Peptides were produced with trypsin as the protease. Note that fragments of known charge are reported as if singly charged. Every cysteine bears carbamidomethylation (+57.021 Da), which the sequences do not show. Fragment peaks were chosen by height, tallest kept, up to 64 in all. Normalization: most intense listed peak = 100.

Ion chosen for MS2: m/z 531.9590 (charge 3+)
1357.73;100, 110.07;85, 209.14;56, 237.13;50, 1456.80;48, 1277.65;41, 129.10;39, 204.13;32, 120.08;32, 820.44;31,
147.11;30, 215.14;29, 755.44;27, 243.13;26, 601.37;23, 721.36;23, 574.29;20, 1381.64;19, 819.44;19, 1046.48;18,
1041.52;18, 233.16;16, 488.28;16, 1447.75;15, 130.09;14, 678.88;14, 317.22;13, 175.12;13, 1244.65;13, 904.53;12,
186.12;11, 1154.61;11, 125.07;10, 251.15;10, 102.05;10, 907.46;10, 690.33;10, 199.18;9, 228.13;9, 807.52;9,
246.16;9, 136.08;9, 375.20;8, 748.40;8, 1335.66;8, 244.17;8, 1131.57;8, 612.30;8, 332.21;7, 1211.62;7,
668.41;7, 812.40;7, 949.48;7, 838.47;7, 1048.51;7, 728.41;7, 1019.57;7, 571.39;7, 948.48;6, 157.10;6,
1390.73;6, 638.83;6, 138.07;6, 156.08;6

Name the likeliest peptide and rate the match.
HVLLAVRN(+0.98)DEELGK (98%)

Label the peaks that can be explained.
imm E 102.05; imm H 110.07; y1-H2O+ 129.10; y1-NH3+ 130.09; y1+ 147.11; y2-H2O+ 186.12; y2+ 204.13; a2+ 209.14; int(EL-CO) 215.14; b2+ 237.13; int(EL) 243.13; y3+ 317.22; b3-H2O+ 332.21; y6+ 690.33; b8+ 904.53; b9+ 1019.57; y10+ 1131.57; y11+ 1244.65; b11+ 1277.65; y12+ 1357.73; b12+ 1390.73; b13+ 1447.75; y13+ 1456.80

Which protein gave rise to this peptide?
Histone H2A (LOC104247388, A0A1U7YID1, Nicotiana sylvestris), residues 91 to 104; number of other genes with the same peptide: 8.